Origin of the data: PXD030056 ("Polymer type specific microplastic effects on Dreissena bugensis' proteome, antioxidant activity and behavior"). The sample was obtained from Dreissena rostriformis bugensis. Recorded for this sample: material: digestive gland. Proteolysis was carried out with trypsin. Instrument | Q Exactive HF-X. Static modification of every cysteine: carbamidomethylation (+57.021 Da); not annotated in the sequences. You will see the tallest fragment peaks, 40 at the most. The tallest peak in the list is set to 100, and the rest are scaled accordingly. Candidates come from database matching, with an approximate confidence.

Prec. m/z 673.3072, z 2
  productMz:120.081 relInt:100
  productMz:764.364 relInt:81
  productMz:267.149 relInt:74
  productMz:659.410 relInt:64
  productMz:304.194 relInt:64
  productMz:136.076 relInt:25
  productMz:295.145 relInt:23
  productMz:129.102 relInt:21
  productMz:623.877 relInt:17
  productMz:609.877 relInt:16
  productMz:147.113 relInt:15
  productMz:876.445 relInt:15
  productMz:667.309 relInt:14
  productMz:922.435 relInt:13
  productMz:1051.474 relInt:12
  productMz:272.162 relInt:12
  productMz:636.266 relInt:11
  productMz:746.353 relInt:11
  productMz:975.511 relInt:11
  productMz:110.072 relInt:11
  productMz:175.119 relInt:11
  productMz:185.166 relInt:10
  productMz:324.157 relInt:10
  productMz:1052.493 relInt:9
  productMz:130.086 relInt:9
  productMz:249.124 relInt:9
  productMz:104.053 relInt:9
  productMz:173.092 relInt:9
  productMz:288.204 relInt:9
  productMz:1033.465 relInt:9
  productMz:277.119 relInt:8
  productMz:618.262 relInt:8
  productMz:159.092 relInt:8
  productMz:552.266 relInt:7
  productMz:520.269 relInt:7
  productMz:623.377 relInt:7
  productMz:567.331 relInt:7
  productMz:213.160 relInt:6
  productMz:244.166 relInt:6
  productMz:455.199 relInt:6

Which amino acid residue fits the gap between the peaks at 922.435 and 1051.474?
Observed difference: 129.039. Matching residue: glutamate (E). Residue mass: 129.043.

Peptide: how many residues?
Number of residues: 11.

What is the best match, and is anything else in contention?
FFEGTPPEMYK 99%

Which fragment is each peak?
| m/z | ion |
|---|---|
| 120.081 | immonium F |
| 764.364 | y6 |
| 267.149 | a2 |
| 136.076 | immonium Y |
| 295.145 | b2 |
| 129.102 | y1-H2O |
| 147.113 | y1 |
| 667.309 | y5 |
| 922.435 | y8 |
| 1051.474 | y9 |
| 746.353 | y6-H2O |
| 324.157 | int(PPE) |
| 130.086 | y1-NH3 |
| 249.124 | int(FE-CO) |
| 104.053 | immonium M |
| 1033.465 | y9-H2O |
| 277.119 | int(FE) |
| 618.262 | int(PPEMY) |
| 455.199 | int(PPEM) |

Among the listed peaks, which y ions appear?
y1, y5, y6, y8 and y9.

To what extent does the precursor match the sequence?
The calculated m/z comes out at 673.3103, for an error of -4.6 ppm.

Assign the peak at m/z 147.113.
The ion y1 accounts for m/z 147.113: the last residue (K), charge 1+.

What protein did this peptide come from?
hydroxyacylglutathione hydrolase (DPMN_062959, A0A9D4HKM3, Dreissena polymorpha), residues 174 to 184; number of other genes with the same peptide: 1.